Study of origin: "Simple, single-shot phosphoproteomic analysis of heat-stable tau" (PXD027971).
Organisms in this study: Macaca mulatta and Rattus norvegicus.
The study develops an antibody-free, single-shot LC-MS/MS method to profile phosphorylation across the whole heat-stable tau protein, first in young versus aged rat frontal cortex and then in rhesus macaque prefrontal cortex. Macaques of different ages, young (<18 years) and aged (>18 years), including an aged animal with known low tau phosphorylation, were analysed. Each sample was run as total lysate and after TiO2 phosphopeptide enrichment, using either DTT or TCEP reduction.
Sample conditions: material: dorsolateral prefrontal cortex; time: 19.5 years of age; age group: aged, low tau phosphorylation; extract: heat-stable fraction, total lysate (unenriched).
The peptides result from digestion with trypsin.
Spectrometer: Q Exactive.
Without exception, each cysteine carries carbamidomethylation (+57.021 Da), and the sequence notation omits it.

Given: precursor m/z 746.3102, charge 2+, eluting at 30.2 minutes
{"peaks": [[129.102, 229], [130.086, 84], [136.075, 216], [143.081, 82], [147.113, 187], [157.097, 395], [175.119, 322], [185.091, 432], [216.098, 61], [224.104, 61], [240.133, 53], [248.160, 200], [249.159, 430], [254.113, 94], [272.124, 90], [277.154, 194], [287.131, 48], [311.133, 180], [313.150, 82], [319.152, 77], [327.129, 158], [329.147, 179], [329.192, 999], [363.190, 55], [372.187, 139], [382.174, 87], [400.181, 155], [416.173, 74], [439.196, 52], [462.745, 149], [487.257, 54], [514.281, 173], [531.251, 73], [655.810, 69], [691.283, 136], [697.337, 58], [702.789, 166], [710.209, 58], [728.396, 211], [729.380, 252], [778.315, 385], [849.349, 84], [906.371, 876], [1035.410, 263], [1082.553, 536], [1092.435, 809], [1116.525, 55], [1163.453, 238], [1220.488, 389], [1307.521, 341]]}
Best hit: SPSGAGEGASCSDGPR
Conf.: high, 99%
Modifications: only the fixed ones
Elemental formula: C56H90N20O26S
Precursor error: +0.2 ppm
Share of listed intensity explained: 66%
Species: Macaca mulatta
Neutral mass: 1490.606 Da
Residues the ladder does not order: S12-D13, G14-P15
Annotation: 157.097 -> a2, 175.119 -> y1, 185.091 -> b2, 216.098 -> int(SGA), 254.113 -> b3-H2O, 272.124 -> b3, 311.133 -> b4-H2O, 313.150 -> int(PSGA), 329.147 -> b4, 329.192 -> y3, 372.187 -> a5, 382.174 -> b5-H2O, 400.181 -> b5, 416.173 -> y8-H2O²⁺, 439.196 -> b6-H2O, 531.251 -> y5, 691.283 -> y6, 702.789 -> y15²⁺, 778.315 -> y7, 849.349 -> y8, 906.371 -> y9, 1035.410 -> y10, 1092.435 -> y11, 1163.453 -> y12, 1220.488 -> y13, 1307.521 -> y14